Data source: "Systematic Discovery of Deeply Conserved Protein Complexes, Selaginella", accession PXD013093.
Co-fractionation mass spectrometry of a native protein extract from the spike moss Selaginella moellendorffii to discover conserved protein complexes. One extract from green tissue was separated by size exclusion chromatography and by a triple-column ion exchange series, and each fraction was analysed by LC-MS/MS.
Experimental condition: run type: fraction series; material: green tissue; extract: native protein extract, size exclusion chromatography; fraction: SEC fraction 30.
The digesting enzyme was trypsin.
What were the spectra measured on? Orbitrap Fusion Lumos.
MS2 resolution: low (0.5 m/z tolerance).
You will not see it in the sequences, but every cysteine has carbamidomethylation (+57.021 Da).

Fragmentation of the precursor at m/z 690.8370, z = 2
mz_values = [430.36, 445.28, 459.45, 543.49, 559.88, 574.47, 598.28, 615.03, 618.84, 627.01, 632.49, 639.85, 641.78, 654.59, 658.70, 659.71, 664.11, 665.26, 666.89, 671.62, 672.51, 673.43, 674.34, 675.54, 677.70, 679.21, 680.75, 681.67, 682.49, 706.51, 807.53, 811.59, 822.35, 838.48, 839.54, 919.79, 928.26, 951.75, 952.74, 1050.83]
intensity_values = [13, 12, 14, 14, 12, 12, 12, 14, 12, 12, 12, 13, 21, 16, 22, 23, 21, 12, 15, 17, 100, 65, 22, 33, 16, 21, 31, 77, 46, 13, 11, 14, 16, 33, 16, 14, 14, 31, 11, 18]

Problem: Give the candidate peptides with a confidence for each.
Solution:
1) SDQVLYTDPNTK	99%

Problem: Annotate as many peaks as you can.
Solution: 430.36 b4+, 459.45 y4+, 543.49 b5+, 574.47 y5+, 675.54 y6+, 681.67 parent-H2O++, 706.51 b6+, 807.53 b7+, 838.48 y7+, 839.54 y7+ 13C, 951.75 y8+, 952.74 y8+ 13C, 1050.83 y9+